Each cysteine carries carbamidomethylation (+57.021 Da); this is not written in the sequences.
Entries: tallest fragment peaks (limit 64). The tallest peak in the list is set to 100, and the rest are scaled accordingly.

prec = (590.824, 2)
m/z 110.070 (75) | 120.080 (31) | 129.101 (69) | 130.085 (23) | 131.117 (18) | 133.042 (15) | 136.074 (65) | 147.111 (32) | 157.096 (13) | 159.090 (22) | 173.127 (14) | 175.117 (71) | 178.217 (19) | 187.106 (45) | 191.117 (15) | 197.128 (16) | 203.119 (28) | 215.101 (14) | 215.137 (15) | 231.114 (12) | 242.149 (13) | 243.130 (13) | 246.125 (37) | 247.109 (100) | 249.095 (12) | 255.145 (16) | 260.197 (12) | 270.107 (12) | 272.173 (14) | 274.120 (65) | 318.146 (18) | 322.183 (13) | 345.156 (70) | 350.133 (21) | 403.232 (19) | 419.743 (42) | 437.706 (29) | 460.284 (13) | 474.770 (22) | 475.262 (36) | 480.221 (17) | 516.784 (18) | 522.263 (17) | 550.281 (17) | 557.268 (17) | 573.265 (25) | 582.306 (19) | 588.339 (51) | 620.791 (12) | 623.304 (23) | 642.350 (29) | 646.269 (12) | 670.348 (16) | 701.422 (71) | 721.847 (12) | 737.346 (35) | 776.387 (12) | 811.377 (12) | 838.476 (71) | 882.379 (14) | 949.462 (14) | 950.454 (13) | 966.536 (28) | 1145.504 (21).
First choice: DVQHLQTALR
Certainty: near certain
Other contenders: none
Formula: C50H85N17O16
Calculated monoisotopic mass: 1179.6360 Da
Intensity explained: 33%
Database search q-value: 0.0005
Species: Homo sapiens
Annotation: 175.117 -> y1, 460.284 -> y4, 588.339 -> y5, 701.422 -> y6, 838.476 -> y7, 419.743 -> y7^2, 966.536 -> y8, 215.101 -> b2, 480.221 -> b4, 474.770 -> y8-18^2, 475.262 -> y8-17^2, 187.106 -> a2, 582.306 -> prec-17^2, 110.070 -> imm. H

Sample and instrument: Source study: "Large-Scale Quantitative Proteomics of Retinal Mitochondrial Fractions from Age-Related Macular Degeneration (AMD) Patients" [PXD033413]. Sample organism: Homo sapiens. Conditions of this sample: material: retinal pigment epithelium, organelle-enriched fraction; clinical group: no AMD (Minnesota Grading System stage 1). Digestion of the proteins employed trypsin. Data were collected on Orbitrap Fusion Lumos.